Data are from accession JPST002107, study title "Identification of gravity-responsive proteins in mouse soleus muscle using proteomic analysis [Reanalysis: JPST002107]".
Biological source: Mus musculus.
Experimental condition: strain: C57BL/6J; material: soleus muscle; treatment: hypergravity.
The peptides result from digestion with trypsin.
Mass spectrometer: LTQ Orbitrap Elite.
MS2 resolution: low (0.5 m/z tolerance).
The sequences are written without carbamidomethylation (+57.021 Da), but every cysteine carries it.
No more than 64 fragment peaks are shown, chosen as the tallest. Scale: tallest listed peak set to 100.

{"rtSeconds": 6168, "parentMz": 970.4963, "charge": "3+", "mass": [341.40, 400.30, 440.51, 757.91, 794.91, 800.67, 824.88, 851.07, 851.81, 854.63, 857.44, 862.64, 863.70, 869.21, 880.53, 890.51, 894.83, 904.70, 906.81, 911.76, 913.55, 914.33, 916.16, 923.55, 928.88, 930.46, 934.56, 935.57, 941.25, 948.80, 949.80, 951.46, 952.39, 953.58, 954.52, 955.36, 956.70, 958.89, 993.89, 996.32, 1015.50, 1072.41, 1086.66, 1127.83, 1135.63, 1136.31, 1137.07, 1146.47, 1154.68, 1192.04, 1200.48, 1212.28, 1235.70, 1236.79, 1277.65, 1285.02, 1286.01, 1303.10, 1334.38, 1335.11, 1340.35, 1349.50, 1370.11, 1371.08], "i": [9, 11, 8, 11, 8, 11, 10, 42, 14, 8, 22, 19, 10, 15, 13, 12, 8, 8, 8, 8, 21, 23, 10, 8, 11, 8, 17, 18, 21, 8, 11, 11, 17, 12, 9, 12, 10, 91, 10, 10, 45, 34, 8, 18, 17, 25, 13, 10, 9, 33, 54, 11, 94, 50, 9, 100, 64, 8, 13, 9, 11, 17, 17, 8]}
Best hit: AVAVVAQQLLSQ[Deamidated]GEHYWEVEVGDKPR
Confidence in the match: toss-up
Neutral mass: 2908.467 Da
Assignments: {"y3": 400.30, "y14++": 851.07, "y16++": 958.89, "y17++": 1015.50, "y18++": 1072.41, "y19++": 1136.31, "y20++": 1200.48, "y21++": 1235.70, "y22++": 1285.02, "y23++": 1335.11, "y24++": 1370.11, "b4": 341.40, "b9": 880.53, "y20+++ or y7": 800.67}